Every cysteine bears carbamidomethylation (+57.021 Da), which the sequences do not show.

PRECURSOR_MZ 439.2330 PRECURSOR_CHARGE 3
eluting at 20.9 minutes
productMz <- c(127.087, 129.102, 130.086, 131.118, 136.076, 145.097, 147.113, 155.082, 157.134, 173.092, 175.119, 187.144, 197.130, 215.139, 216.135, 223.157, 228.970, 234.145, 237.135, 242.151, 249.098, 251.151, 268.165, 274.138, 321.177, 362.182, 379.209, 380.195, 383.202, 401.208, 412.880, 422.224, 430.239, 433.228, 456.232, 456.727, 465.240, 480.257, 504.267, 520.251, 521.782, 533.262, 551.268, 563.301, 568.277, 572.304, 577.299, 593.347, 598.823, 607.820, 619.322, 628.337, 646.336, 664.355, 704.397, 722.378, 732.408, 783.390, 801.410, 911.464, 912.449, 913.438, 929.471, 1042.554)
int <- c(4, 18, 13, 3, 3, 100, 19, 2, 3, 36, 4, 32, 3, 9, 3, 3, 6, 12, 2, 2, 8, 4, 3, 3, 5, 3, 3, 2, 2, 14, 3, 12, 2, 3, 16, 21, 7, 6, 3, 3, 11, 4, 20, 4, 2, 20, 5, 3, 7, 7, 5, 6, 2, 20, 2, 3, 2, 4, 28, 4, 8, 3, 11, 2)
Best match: TATLQHIETSSK
Confidence: confident
Chemical formula: C55H94N16O21; Calculated mass: 1314.6779 Da; Intensity explained: 86%; Cleavages seen: 11 of 11; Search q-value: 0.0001; Precursor neutral mass: 1314.677 Da; Order not shown by the fragments: none
Fragment annotation: 145.097 = a2, 173.092 = b2, 187.144 = internal TL-CO, 801.410 = y7, 456.727 = y8-NH3^2, 572.304 = y10^2, 664.355 = y6, 551.268 = y5, 147.113 = y1, 129.102 = y1-H2O, 456.232 = y8-H2O^2, 401.208 = y7^2, 130.086 = y1-NH3, 422.224 = y4, 234.145 = y2, 521.782 = y9^2, 929.471 = y8, 215.139 = internal TL, 912.449 = y8-NH3, 598.823 = y11-H2O^2, 607.820 = y11^2, 465.240 = y8^2, 480.257 = internal TLQH, 321.177 = y3, 563.301 = y10-H2O^2, 533.262 = y5-H2O, 251.151 = internal HI, 783.390 = y7-H2O, 911.464 = y8-H2O, 379.209 = internal LQH, 362.182 = internal HIE-H2O, 197.130 = internal TL-H2O, 274.138 = b3, 223.157 = internal HI-CO, 433.228 = precursor-H2O^3, 216.135 = y2-H2O, 242.151 = internal LQ, 155.082 = b2-H2O, 380.195 = internal HIE, 646.336 = y6-H2O, 1042.554 = y9

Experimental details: Sample conditions: organism: Metallosphaera javensis; material: whole cells; treatment: none (host monoculture). The peptides result from digestion with trypsin. Instrument: Orbitrap Exploris 480 (fragmentation by HCD).